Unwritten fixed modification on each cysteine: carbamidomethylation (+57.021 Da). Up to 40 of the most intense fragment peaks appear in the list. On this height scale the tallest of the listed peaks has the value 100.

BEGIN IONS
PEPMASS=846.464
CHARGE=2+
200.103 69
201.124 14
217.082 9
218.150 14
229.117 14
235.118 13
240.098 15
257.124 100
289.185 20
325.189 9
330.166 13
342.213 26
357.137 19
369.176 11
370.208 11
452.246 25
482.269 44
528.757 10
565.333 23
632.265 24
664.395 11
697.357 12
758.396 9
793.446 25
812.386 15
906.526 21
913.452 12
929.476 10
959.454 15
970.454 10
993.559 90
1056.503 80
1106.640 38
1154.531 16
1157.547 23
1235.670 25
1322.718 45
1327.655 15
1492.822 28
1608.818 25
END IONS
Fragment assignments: 218.150 (y2 +AK); 289.185 (y3 +A); 452.246 (y4 +Y); 565.333 (y5 +L); 664.395 (y6 +V); 793.446 (y7 +E); 906.526 (y8 +L); 993.559 (y9 +S); 1106.640 (y10 +I); 1322.718 (y12 +SE); 1492.822 (y14 +GL); 200.103 (b2 +AQ); 257.124 (b3 +G); 370.208 (b4 +L); 201.124 (y2-NH3); 240.098 (b3-NH3); 342.213 (a4); 217.082 (internal-SE); 229.117 (internal-EV); 330.166 (internal-LSE)
Assignment: AQGLSEISLEVLYAAK, probability 0.99
Modified residues: none | Molecular formula: C76H126N18O25 | Monoisotopic mass: 1690.9142 Da | Backbone bonds with an ion: 12 of 15 | Protein match: Light-independent protochlorophyllide reductase subunit B (chlB, B1XP49) | Residues: 488-503 | Observed mass: 1690.913 Da | Order not shown by the fragments: A1-Q2, S5-E6, A15-K16

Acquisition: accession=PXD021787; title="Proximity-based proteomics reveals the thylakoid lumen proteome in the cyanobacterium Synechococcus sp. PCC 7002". The study covers Synechococcus sp. and Picosynechococcus sp. PCC 7002. Experimental condition: strain: PCC 7002; material: cells; medium: A+ medium, 37 °C, continuous light; treatment: biotin-phenol 2.5 mM 30 min then H2O2 10 mM 1 min (APEX2 labelling); extract: streptavidin enrichment of biotinylated proteins, on-bead trypsin digest. The proteins had been digested by trypsin. Instrument of acquisition: Q Exactive HF-X. Fragment m/z values are singly charged equivalents where a charge could be assigned, and as recorded otherwise.